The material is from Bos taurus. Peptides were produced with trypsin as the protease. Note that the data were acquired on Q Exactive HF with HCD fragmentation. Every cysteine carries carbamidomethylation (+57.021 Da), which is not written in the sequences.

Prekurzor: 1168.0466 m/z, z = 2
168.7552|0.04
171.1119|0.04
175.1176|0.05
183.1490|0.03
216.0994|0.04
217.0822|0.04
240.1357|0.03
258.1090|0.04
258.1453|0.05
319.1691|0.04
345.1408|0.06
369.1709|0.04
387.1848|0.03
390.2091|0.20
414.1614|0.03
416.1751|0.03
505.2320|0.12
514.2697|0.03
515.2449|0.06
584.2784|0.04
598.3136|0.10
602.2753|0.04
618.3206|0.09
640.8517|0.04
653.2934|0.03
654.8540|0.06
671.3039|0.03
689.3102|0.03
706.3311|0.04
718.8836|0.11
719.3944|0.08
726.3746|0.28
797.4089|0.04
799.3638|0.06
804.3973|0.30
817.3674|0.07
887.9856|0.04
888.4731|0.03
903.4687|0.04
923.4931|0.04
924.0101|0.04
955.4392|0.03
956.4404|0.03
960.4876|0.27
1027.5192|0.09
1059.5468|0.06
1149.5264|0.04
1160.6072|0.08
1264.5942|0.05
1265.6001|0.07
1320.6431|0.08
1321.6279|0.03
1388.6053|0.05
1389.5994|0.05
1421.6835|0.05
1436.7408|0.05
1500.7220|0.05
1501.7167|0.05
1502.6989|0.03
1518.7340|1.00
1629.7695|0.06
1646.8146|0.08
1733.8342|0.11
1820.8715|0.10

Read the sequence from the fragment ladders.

The uncharged mass of the precursor at m/z 1168.0466 (2+) is 2334.079 Da.

y-ion series, C-terminus onward, starting at 19.018 (water plus a proton):
y1 175.1176: +156.0998 = R
y3 319.1691: +144.0515 = possibly G + S
y4 390.2091: +71.0400 = A
y5 505.2320: +115.0229 = D
y6 618.3206: +113.0886 = L/I
y7 804.3973: +186.0767 = W
y8 903.4687: +99.0714 = V
y9 960.4876: +57.0189 = G
y10 1059.5468: +99.0592 = V
y11 1160.6072: +101.0604 = T
y12 1320.6431: +160.0359 = C(+57.02)
y13 1421.6835: +101.0404 = T
y14 1518.7340: +97.0505 = P
y16 1733.8342: +215.1002 = possibly N + T, or Q + S
y17 1820.8715: +87.0373 = S
Delta (MH+ - last y): 514.21 = unidentified residues

Series: b; read from: N-terminus; start: a proton (1.007):
b2 171.1119: +170.1046 = possibly A + V, or G + L/I
b3 258.1453: +87.0334 = S
b4 387.1848: +129.0395 = E
b5 515.2449: +128.0601 = Q
b6 602.2753: +87.0304 = S
b7 689.3102: +87.0349 = S
b8 817.3674: +128.0572 = Q

Combined: <170.1046>SEQSSQPTCTVGVWLDA<144.0515>R. These steps give only the mass of each gap. L is written for L/I.

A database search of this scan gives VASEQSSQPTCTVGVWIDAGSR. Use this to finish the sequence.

Gap 170.1046 -> VA (170.106)
Gap 144.0515 -> GS (144.053)
Its calculated mass is 2334.091 Da, and the precursor gives 2334.079.

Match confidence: 99%
Peaks accounted for: [(175.1176, "y1"), (319.1691, "y3"), (390.2091, "y4"), (505.2320, "y5"), (618.3206, "y6"), (804.3973, "y7"), (903.4687, "y8"), (960.4876, "y9"), (1059.5468, "y10"), (1160.6072, "y11"), (1320.6431, "y12"), (1421.6835, "y13"), (1518.7340, "y14"), (1646.8146, "y15"), (1733.8342, "y16"), (1820.8715, "y17"), (171.1119, "b2"), (258.1453, "b3"), (387.1848, "b4"), (515.2449, "b5"), (602.2753, "b6"), (689.3102, "b7"), (817.3674, "b8"), (1500.7220, "y14-H2O"), (1501.7167, "y14-NH3"), (1629.7695, "y15-NH3"), (240.1357, "b3-H2O"), (369.1709, "b4-H2O"), (671.3039, "b7-H2O"), (799.3638, "b8-H2O"), (216.0994, "internal QS"), (217.0822, "internal SE"), (258.1090, "internal EQ"), (345.1408, "internal SEQ"), (416.1751, "internal ASEQ")]